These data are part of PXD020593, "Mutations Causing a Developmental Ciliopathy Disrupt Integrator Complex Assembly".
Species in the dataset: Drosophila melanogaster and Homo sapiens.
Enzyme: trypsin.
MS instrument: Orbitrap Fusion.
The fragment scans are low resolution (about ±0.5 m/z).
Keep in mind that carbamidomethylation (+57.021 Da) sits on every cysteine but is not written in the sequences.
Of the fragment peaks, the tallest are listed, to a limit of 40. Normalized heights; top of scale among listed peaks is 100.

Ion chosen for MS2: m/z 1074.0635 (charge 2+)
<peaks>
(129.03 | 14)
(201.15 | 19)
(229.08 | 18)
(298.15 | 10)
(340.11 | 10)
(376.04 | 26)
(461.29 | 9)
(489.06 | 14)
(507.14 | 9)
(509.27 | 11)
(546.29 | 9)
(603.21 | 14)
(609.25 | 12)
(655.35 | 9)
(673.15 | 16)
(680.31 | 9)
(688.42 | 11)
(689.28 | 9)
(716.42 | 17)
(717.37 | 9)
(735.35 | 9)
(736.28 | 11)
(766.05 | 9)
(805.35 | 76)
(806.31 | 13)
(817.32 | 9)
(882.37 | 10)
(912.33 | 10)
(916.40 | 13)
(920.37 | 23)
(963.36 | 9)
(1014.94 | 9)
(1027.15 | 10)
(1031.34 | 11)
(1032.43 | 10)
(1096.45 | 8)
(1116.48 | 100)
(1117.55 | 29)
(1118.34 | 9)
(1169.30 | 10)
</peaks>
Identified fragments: y(10) at 1116.48 | y(7) at 805.35 | y(10) isotope at 1117.55 | y(8) at 920.37 | y(1)-H2O at 129.03 | y(7) isotope at 806.31 | y(17)++ at 916.40 | y(4) at 509.27 | b(3)-H2O at 298.15
Call: LTTPMFLGGLPVDPAQQAYK
Posterior probability: 90%
Monoisotopic mass: 2146.1133 Da; Precursor error: -0.4 ppm; Share of listed intensity explained: 45%; Backbone bonds with an ion: 5 of 19; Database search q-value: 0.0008; Measured neutral mass: 2146.112 Da; Residues whose order the peaks leave open: L1-T3, P4-L10, P11-V12, P14-Q16, Q17-K20